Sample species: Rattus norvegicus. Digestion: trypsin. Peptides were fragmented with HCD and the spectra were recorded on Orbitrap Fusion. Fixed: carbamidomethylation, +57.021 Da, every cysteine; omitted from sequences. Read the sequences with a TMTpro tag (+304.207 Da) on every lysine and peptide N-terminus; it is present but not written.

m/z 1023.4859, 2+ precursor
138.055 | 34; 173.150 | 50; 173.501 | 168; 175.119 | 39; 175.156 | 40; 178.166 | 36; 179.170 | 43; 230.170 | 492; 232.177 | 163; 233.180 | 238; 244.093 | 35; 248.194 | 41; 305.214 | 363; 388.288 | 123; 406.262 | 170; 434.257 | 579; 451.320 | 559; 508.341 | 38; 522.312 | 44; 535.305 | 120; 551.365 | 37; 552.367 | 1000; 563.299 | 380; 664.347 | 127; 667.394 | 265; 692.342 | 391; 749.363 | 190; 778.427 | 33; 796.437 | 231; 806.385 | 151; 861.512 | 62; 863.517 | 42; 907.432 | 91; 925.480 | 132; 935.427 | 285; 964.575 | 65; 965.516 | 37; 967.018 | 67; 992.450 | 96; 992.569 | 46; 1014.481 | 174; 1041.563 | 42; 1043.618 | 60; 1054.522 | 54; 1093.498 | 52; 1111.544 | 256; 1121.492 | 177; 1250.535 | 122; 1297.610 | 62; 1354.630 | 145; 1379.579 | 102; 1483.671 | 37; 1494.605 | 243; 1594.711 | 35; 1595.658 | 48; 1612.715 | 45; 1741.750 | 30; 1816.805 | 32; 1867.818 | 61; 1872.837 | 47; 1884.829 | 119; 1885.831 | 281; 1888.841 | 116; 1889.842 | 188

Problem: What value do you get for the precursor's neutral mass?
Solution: It is 2044.957 Da, since (m/z − 1.00728) × 2 gives that value.

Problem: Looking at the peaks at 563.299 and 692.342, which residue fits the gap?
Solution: The observed gap, 129.043, agrees with the residue mass of glutamate (E), 129.043.

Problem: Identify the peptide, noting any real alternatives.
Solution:
1. EEEGGEGEEEDTK (0.99)

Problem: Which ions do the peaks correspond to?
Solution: 244.09 EGG internal, 305.21 cleaved tag, 406.26 a1, 434.26 b1, 451.32 y1, 535.31 a2, 552.37 y2, 563.30 b2, 664.35 a3, 667.39 y3, 692.34 b3, 749.36 b4, 778.43 y4-H2O, 796.44 y4, 806.39 b5, 907.43 a6, 925.48 y5, 935.43 b6, 992.45 b7, 1014.48 prec-H2O++, 1054.52 y6, 1093.50 a8, 1111.54 y7, 1121.49 b8, 1250.54 b9, 1297.61 y9, 1354.63 y10, 1379.58 b10, 1483.67 y11, 1494.61 b11, 1594.71 y12-H2O, 1595.66 b12, 1612.72 y12

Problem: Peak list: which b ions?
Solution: b1, b2, b3, b4, b5, b6, b7, b8, b9, b10, b11 and b12.

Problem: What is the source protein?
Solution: Neurofilament light polypeptide (Nefl, P19527), residues 508 to 520.

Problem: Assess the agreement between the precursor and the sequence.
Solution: With a calculated m/z of 1023.4858, the error comes to +0.1 ppm.

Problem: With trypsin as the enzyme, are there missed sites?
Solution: The peptide contains none.